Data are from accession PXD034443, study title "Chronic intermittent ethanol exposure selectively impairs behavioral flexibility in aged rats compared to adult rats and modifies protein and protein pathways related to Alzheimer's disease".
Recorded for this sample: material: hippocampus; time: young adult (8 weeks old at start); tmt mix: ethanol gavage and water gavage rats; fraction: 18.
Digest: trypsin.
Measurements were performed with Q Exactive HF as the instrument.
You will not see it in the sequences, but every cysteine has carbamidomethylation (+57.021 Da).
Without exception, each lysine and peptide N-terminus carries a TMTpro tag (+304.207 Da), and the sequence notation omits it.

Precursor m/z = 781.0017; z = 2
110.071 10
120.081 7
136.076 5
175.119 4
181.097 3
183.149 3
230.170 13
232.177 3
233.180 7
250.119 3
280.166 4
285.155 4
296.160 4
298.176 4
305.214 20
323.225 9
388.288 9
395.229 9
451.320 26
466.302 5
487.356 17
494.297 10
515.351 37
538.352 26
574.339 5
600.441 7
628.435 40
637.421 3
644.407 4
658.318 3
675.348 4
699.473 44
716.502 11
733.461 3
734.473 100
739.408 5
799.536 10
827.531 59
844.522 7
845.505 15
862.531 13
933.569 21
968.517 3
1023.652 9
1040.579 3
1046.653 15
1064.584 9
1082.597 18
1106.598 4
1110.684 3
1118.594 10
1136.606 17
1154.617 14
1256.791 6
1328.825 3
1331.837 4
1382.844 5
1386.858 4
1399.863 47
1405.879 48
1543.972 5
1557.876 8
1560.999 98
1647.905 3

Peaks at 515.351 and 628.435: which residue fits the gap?
The separation is 113.084, consistent with leucine or isoleucine (L/I) at residue mass 113.084.

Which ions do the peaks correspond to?
y4 (734.473) | prec (1560.999) | b5 (827.531) | b4 (699.473) | b3 (628.435) | b2 (515.351) | y1 (451.320) | y2 (538.352) | y6 (933.569) | whole tag (305.214) | a2 (487.356) | y7 (1046.653) | y5-17 (845.505) | y5 (862.531) | a5 (799.536) | b7 (1023.652) | y5-18 (844.522) | a3 (600.441) | y3 (637.421) | b8 (1110.684)

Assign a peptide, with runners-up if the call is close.
PILAQPVSK, 0.99

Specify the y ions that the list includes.
y1, y2, y3, y4, y5, y6 and y7.

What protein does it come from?
Caskin-1 (Caskin1, Q8VHK2), residues 1231 to 1239.

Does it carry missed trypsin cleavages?
It has none.